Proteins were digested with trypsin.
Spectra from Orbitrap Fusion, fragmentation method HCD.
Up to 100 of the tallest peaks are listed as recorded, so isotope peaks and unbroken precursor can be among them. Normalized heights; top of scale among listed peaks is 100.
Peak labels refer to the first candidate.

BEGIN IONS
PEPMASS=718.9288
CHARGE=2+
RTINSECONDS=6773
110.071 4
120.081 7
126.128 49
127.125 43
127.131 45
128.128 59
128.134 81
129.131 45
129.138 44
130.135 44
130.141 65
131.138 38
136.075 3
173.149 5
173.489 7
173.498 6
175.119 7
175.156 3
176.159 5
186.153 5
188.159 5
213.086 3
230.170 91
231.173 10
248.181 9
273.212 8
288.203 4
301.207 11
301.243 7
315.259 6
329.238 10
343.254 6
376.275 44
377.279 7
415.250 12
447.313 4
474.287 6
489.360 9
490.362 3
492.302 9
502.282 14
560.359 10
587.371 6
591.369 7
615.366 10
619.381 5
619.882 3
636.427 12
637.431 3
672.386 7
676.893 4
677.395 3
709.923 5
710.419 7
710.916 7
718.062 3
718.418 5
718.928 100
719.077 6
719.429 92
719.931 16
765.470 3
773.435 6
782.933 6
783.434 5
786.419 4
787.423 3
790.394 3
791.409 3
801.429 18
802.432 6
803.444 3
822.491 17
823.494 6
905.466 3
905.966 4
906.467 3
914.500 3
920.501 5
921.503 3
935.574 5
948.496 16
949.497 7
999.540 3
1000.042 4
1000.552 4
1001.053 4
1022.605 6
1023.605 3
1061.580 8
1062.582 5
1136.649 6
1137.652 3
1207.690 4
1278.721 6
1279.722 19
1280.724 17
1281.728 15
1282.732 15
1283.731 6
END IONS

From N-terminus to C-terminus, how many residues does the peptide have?
A total of 9 residues.

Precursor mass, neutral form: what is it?
Using (m/z − 1.00728) × 2, the mass is 1435.843 Da.

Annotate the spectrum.
  376.275 y1+
  489.360 y2+
  636.427 y3+
  765.470 y4+
  822.491 y5+
  935.574 y6+
  1022.605 y7+
  1136.649 y8+
  301.207 b1+
  415.250 b2+
  502.282 b3+
  615.366 b4+
  672.386 b5+
  801.429 b6+
  948.496 b7+
  1061.580 b8+
  273.212 a1+
  474.287 a3+
  587.371 a4+
  773.435 a6+
  920.501 a7+
  709.923 precursor-H2O++
  710.419 precursor-NH3++
  718.928 precursor++
  120.081 immonium F
  230.170 whole tag
  126.128 reporter
  127.125 reporter
  127.131 reporter
  128.128 reporter
  128.134 reporter
  129.131 reporter
  129.138 reporter
  130.135 reporter
  130.141 reporter
  131.138 reporter
  231.173 whole tag 13C
  377.279 y1+ 13C
  490.362 y2+ 13C
  637.431 y3+ 13C
  710.916 precursor-NH3++ 13C
  719.429 precursor++ 13C
  719.931 precursor++ 13C2
  802.432 b6+ 13C
  823.494 y5+ 13C
  921.503 a7+ 13C
  949.497 b7+ 13C
  1023.605 y7+ 13C
  1062.582 b8+ 13C
  1137.652 y8+ 13C

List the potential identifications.
(tmt)-ANSLGEFIK(tmt)
Reliability: 0.99